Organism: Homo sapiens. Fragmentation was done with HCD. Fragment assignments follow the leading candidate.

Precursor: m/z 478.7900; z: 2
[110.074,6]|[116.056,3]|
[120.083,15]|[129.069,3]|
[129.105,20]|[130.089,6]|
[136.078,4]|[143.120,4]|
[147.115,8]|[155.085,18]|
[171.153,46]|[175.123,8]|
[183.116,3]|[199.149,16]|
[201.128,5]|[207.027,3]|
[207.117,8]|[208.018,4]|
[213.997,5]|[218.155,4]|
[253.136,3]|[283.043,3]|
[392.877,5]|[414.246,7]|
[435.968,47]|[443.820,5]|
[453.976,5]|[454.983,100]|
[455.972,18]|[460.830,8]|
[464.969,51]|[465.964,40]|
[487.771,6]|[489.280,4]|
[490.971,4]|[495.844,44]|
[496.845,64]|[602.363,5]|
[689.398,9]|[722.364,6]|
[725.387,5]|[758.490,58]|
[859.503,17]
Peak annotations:
y1 147.115
y4 489.280
y5 602.363
y7 859.503
y1-NH3 130.089
Putative peptide: PTRLDRAK (0.90)
Modified residues: none; Calculated mass: 955.5563 Da; Error: +9.5 ppm; Matched intensity: 6%; Measured neutral mass: 955.565 Da